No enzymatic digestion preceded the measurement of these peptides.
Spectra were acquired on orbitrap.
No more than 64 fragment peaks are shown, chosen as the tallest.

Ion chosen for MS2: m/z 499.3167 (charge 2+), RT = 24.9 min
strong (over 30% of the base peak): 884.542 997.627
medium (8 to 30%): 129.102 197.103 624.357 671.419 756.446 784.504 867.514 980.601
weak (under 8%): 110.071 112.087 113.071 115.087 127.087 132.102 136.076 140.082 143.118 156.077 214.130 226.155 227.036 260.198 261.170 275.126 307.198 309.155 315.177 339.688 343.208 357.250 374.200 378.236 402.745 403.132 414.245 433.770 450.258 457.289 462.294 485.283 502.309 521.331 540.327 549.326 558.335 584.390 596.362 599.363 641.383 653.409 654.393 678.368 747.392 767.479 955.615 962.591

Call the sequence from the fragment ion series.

With m/z 499.3167 and charge 2+, the precursor has a neutral mass of 996.619 Da.

y ladder (C-terminus first), start = water + proton (19.018):
y1 132.102: +113.084 = L/I
y2 260.198: +128.096 = K
y3 357.250: +97.052 = P
y5 584.390: +227.140 = a gap consistent with A + R, or L/I + N, or Q + V
y6 671.419: +87.029 = S
y7 784.504: +113.085 = L/I
Step from the last y ion to MH+: 213.12 = a gap consistent with G + R, or N + V

From a start of one proton (1.007), the b ions read from the N-terminal end:
b2 214.130: +213.123 = a gap consistent with G + R, or N + V
b4 414.245: +200.115 = a gap consistent with L/I + S, or T + V
b5 485.283: +71.038 = A
b6 641.383: +156.100 = R
Difference between MH+ less water and the last b ion: 338.23 = a stretch of undetermined residues

Reading, N- to C-terminus: <213.123>LSARPKL (unresolved stretches are given as masses). Leu and Ile weigh the same, so both are written L.

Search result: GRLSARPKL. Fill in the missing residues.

213.123 Da is GR, whose residues add up to 213.123.
Calculated mass 996.619 Da; observed 996.619 Da.

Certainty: high
Annotation:
Imm-R-NH3 112.087
y1 132.102
b2-NH3 197.103
b2 214.130
y2 260.198
internal SAR 315.177
y3 357.250
b4 414.245
b8^2 433.770
a5 457.289
y8-NH3^2 462.294
b5 485.283
y5 584.390
b6-NH3 624.357
b6 641.383
y6-H2O 653.409
y6-NH3 654.393
y6 671.419
y7-NH3 767.479
y7 784.504
prec 997.627